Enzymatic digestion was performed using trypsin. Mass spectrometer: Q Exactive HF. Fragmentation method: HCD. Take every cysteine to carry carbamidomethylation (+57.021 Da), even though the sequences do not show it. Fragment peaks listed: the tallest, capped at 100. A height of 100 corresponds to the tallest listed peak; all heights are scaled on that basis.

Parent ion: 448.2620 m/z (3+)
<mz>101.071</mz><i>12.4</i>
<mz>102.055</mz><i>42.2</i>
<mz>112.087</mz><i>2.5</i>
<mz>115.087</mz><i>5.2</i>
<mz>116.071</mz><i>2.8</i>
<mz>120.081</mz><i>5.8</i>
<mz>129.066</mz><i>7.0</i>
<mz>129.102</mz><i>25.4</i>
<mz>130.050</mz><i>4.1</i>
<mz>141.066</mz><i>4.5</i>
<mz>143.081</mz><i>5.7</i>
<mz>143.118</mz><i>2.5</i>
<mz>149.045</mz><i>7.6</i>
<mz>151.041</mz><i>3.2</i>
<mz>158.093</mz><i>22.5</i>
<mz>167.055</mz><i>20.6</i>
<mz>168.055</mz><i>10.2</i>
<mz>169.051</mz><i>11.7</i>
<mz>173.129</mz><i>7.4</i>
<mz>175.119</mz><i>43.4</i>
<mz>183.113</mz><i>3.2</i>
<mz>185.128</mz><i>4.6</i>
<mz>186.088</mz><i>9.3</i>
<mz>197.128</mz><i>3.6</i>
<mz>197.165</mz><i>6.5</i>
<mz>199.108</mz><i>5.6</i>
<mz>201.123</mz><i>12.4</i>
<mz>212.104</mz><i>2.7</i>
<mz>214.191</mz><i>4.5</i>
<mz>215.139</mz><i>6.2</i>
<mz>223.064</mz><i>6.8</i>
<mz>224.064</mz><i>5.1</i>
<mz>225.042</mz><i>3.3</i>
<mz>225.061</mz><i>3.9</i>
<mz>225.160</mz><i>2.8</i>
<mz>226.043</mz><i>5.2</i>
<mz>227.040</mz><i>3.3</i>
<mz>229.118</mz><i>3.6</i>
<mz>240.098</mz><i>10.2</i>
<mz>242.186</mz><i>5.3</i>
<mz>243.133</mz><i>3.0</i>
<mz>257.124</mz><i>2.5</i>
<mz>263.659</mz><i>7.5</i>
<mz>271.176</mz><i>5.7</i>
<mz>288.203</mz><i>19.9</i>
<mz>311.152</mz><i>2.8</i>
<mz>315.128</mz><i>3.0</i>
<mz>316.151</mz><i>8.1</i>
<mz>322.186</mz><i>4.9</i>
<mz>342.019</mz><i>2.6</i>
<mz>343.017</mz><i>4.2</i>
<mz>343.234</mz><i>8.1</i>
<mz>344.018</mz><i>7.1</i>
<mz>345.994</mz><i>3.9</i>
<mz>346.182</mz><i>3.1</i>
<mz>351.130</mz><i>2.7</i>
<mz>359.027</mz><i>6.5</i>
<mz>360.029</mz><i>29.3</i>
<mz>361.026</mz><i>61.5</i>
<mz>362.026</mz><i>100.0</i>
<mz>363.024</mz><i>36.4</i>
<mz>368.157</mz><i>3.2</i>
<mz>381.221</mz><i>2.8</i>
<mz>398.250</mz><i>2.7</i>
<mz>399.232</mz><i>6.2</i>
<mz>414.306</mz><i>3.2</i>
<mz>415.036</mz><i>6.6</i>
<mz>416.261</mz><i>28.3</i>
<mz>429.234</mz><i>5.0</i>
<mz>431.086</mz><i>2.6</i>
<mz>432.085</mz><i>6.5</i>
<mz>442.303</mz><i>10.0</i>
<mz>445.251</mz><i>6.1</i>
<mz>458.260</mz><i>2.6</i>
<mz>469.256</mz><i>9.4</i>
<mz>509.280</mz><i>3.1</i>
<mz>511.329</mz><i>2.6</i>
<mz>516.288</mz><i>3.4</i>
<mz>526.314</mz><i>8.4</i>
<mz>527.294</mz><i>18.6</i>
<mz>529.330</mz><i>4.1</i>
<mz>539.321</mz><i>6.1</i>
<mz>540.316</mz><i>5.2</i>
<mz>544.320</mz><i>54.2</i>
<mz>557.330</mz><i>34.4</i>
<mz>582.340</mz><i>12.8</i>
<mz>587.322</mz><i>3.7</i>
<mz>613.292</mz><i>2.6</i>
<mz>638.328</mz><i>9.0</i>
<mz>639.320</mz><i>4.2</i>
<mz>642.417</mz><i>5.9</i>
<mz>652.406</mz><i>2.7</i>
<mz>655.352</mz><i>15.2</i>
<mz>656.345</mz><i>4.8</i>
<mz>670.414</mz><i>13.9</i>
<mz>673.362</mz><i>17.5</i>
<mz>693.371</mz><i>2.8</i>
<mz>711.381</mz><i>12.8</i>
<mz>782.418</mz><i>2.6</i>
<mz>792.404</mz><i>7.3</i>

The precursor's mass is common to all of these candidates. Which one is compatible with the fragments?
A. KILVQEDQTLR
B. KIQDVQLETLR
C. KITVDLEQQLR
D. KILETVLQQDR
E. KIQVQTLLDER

KITVDLEQQLR, candidate C. Matches (b and y ions) = 3 for A, 3 for B, 10 for C, 2 for D and 2 for E.

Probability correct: 99%
Assigned peaks: 544.320 y4; 175.119 y1; 102.055 immonium E; 557.330 b5; 416.261 y3; 158.093 y1-NH3; 288.203 y2; 527.294 y4-NH3; 673.362 y5; 655.352 y5-H2O; 670.414 b6; 101.071 immonium Q; 442.303 b4; 316.151 internal TVD; 343.234 b3; 399.232 y3-NH3; 539.321 b5-H2O; 642.417 a6; 271.176 y2-NH3; 242.186 b2; 429.234 internal ITVD; 214.191 a2; 414.306 a4; 225.160 b2-NH3; 398.250 y3-H2O; 652.406 b6-H2O; 112.087 immonium R-NH3